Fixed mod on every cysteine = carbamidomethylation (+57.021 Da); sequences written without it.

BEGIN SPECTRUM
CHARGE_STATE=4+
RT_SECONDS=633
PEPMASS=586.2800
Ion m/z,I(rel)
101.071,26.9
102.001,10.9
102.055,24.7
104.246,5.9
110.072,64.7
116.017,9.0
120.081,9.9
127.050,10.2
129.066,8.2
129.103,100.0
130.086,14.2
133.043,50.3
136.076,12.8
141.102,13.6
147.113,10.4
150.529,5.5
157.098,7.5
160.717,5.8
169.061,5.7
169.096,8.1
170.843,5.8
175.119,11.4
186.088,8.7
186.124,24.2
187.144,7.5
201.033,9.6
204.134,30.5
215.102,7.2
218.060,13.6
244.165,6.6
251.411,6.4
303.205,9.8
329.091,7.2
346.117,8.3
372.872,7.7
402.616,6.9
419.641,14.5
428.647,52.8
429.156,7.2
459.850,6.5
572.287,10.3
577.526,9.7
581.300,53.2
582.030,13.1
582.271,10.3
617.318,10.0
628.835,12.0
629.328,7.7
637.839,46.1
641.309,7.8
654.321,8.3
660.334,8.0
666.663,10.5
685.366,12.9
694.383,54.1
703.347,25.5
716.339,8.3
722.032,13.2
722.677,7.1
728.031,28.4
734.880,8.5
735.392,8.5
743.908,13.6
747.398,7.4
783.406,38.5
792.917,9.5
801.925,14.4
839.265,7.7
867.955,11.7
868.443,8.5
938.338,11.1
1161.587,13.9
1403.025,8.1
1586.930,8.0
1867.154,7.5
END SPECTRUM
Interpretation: CGQEEHDVLLSNEEDRKVGK
ID confidence: 0.99
Modifications: only the fixed ones
Molecular formula: C95H156N30O37S
Monoisotopic mass: 2341.0968 Da
From protein: Testin (TES, Q9UGI8)
Order taken from the database: E4-D7, S11-K17
Annotated peaks:
| m/z | ion |
|---|---|
| 147.113 | y1 |
| 204.134 | y2 |
| 303.205 | y3 |
| 1161.587 | y10 |
| 581.300 | y10²⁺ |
| 637.839 | y11²⁺ |
| 694.383 | y12²⁺ |
| 743.908 | y13²⁺ |
| 728.031 | y19³⁺ |
| 218.060 | b2 |
| 346.117 | b3 |
| 428.647 | b7²⁺ |
| 129.103 | y1-H2O |
| 130.086 | y1-NH3 |
| 186.124 | y2-H2O |
| 572.287 | y10-H2O²⁺ |
| 628.835 | y11-H2O²⁺ |
| 629.328 | y11-NH3²⁺ |
| 685.366 | y12-H2O²⁺ |
| 735.392 | y13-NH3²⁺ |
| 792.917 | y14-NH3²⁺ |
| 329.091 | b3-NH3 |
| 839.265 | b7-NH3 |
| 419.641 | b7-H2O²⁺ |
| 938.338 | b8-NH3 |
| 582.271 | b10-H2O²⁺ |
| 133.043 | a1 |
| 582.030 | precursor-NH3⁴⁺ |
| 157.098 | int(VG) |
| 186.088 | int(GQ) |
| 215.102 | int(DV) |
| 101.071 | imm Q |
| 102.055 | imm E |
| 110.072 | imm H |

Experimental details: The sample derives from Homo sapiens. Enzyme used for proteolysis: trypsin. The peptide ions were fragmented by HCD.